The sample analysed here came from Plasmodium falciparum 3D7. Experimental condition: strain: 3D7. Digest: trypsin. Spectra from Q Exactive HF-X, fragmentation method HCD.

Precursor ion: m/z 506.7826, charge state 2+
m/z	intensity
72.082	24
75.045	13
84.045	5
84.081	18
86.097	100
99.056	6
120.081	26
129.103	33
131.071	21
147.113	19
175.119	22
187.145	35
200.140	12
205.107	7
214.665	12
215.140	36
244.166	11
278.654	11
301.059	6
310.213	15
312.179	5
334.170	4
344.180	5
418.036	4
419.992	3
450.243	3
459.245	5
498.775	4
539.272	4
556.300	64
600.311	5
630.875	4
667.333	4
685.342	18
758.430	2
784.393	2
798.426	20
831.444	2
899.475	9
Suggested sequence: LTLEPFHR, probability 0.99
Chemical formula: C47H73N13O12; Precursor mass error: +0.5 ppm; Matched intensity: 65%; Bond coverage: 7 of 7; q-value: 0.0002; Protein match: rRNA 2'-O-methyltransferase fibrillarin (PF3D7_1407100, Q8IM23); Organism: Plasmodium falciparum; Observed mass: 1011.551 Da; Stretches of unproven order: none
Annotation: 84.05 (E-H2O immonium), 86.10 (L/I immonium), 120.08 (F immonium), 175.12 (y1), 187.15 (a2), 215.14 (b2), 278.65 (y4²⁺), 310.21 (b3-H2O), 312.18 (y2), 334.17 (y5-H2O²⁺), 344.18 (internal-TLE), 450.24 (y7²⁺), 459.25 (y3), 539.27 (y4-NH3), 556.30 (y4), 667.33 (y5-H2O), 685.34 (y5), 798.43 (y6), 899.48 (y7)